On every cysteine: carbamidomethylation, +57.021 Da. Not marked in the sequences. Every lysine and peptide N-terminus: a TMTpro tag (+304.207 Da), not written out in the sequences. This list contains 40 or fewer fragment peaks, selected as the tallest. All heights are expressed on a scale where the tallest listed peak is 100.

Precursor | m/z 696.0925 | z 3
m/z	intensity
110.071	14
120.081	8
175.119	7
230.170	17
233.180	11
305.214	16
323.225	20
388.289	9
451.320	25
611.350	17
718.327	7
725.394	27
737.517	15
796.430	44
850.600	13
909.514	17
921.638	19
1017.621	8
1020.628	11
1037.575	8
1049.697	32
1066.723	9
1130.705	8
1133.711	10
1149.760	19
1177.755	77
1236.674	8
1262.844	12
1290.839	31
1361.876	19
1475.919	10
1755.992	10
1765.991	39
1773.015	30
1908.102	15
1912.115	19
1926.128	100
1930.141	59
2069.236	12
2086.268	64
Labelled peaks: 451.320: y1 +K | 611.350: y2 +C | 725.394: y3 +N | 796.430: y4 +A | 909.514: y5 +I | 1037.575: y6 +Q | 1236.674: y8 +AQ | 737.517: b1 +K | 850.600: b2 +L | 921.638: b3 +A | 1049.697: b4 +Q | 1177.755: b5 +Q | 1290.839: b6 +I | 1361.876: b7 +A | 1475.919: b8 +N | 1149.760: a5 | 1262.844: a6 | 2086.268: precursor | 305.214: intact tag
Putative IDs: {"KLAQQIANCK": "99%"}
Intensity explained: 53%
Bonds covered: 9 of 9
Protein: E3 ubiquitin-protein ligase Midline-1 (Mid1, P82458)
Position in protein: 294-303
Organism: Rattus norvegicus
Measured neutral mass: 2085.256 Da

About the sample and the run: Sampled organism(s): Rattus norvegicus. Recorded for this sample: material: hippocampus; time: aged (70 weeks old at start); tmt mix: ethanol gavage and water gavage rats; fraction: 21. Protease used: trypsin. Recorded on Q Exactive HF.